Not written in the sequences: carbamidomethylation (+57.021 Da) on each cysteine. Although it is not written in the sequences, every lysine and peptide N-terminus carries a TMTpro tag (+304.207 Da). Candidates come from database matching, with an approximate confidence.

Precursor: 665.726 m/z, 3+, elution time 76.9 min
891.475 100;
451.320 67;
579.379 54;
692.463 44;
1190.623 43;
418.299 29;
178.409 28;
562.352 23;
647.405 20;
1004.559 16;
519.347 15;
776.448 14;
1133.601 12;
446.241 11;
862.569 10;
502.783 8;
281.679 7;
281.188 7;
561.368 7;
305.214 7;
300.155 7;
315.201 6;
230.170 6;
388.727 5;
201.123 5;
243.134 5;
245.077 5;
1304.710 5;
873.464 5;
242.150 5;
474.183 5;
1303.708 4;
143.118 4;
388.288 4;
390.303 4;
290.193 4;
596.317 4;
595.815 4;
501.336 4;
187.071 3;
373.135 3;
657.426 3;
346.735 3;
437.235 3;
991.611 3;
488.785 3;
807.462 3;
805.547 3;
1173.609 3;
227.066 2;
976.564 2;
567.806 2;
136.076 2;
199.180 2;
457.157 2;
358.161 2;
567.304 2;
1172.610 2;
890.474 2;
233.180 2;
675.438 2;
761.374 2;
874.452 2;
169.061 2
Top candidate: ITQEDIEGILQK
Probability: 99%
Modified residues: only the fixed ones
Formula: C76[13C]14H153N17[15N]4O28
Bond coverage: 11 of 11
Source protein: Pseudouridylate synthase TRUB1 (TRUB1, Q8WWH5)
Measured neutral mass: 1994.156 Da
Peak assignments:
* 891.475 = b5
* 451.320 = y1
* 579.379 = y2
* 692.463 = y3
* 1190.623 = b8
* 418.299 = b1
* 562.352 = y2-NH3
* 647.405 = b3
* 1004.559 = b6
* 519.347 = b2
* 776.448 = b4
* 1133.601 = b7
* 862.569 = y5
* 281.679 = y2-NH3++
* 561.368 = y2-H2O
* 305.214 = whole tag
* 300.155 = int. IEG
* 243.134 = int. IE
* 245.077 = int. ED
* 1304.710 = b9 M+1
* 873.464 = b5-H2O
* 242.150 = int. LQ
* 474.183 = int. TQED
* 1303.708 = b9
* 390.303 = a1
* 290.193 = y2++
* 501.336 = b2-H2O
* 187.071 = int. EG
* 373.135 = int. QED
* 346.735 = y3++
* 991.611 = y6
* 805.547 = y4
* 1173.609 = b8-H2O M+1
* 227.066 = int. ED-H2O
* 976.564 = a6
* 358.161 = int. EDI
* 1172.610 = b8-H2O
* 675.438 = y3-NH3
* 874.452 = b5-NH3
* 169.061 = int. EG-H2O

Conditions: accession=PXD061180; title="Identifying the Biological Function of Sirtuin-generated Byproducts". Taxon: Homo sapiens. The sample: strain: HCT116; material: cell lysate; extract: soluble fraction after 48-58 °C heat gradient; multiplexed treatments: water control, O-acetyl-ADP-ribose, ADP-ribose, nicotinamide, NAD, AMP (1 mM each). For digestion, trypsin was used. Fragmentation: HCD; instrument: Orbitrap Fusion Lumos.